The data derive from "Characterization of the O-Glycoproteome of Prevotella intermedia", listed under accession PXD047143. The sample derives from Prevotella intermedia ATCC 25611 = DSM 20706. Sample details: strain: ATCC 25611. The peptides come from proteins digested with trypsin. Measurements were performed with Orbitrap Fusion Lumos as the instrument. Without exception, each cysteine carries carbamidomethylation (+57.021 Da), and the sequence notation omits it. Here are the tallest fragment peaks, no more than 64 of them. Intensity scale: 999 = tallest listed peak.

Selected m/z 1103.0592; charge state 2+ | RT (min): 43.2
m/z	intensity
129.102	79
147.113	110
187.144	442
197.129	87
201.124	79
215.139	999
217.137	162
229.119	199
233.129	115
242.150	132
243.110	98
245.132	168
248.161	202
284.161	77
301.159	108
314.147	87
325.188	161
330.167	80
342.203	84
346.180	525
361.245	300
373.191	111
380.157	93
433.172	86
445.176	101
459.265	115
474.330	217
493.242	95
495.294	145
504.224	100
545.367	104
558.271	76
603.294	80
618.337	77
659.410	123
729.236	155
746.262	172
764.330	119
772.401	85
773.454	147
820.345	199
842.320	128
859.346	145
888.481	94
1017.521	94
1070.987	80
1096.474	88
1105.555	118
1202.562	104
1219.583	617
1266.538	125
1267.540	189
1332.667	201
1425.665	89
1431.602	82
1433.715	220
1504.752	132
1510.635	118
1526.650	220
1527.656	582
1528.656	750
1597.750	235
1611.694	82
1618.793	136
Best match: TLMLQNATIN(+0.98)SEDNNAILTK (60%)
Precursor neutral mass: 2204.104 Da
Ions assigned: 215.139 b2, 1219.583 y11, 346.180 b3, 187.144 a2, 361.245 y3, 1433.715 y13, 474.330 y4, 248.161 y2, 1332.667 y12, 229.119 int IN(+0.98), 245.132 int LM, 217.137 int LM-CO, 773.454 y7, 1618.793 y15, 242.150 int LQ, 1504.752 y14, 659.410 y6, 459.265 b4, 373.191 int MLQ, 147.113 y1, 545.367 y5, 1202.562 y11-NH3, 243.110 int QN, 1017.521 y9, 888.481 y8, 314.147 int QNA, 197.129 b2-H2O, 772.401 b7, 330.167 int TIN(+0.98), 201.124 int IN(+0.98)-CO, 129.102 y1-H2O